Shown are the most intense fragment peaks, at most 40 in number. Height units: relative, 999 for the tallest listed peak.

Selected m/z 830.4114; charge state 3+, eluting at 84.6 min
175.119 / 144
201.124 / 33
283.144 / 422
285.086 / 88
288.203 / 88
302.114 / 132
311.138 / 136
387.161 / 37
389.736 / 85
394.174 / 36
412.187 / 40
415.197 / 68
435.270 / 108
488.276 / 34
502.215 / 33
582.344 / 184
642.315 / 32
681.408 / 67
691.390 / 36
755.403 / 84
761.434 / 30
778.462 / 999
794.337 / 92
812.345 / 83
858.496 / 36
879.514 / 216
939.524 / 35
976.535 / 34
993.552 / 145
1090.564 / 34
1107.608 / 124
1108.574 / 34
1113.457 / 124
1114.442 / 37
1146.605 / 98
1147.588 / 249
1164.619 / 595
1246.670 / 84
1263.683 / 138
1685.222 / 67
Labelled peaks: 175.12 y1, 288.20 y2, 435.27 y3, 582.34 y4, 681.41 y5, 778.46 y6, 389.74 y6++, 879.51 y7, 993.55 y8, 1107.61 y9, 1164.62 y10, 1263.68 y11, 311.14 b2, 412.19 b3, 812.35 b7, 1113.46 b9, 761.43 y6-NH3, 976.54 y8-NH3, 488.28 y8-H2O++, 1090.56 y9-NH3, 1146.61 y10-H2O, 1147.59 y10-NH3, 1246.67 y11-NH3, 394.17 b3-H2O, 794.34 b7-H2O, 283.14 a2, 302.11 int(WD), 387.16 int(GNNT), 415.20 int(WDL)
Hits:
1. FYTEDGVWDLVGNNTPVFFIR (99%)
Mods: none | Chemical formula: C118H165N27O33 | Calculated mass: 2488.2063 Da | Precursor mass error: +2.4 ppm | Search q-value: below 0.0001 | Protein match: Catalase (Cat, P17336) | Position in protein: 134-154 | Organism: Drosophila melanogaster | Precursor neutral mass: 2488.212 Da | Residues the ladder does not order: F1-Y2, E4-V7, W8-D9

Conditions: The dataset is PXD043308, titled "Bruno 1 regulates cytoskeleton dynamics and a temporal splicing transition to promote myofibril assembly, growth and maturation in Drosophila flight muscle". The sample material stems from Drosophila melanogaster. Conditions of this sample: material: flight muscle. The sample was digested using trypsin. Measured on Q Exactive HF (HCD).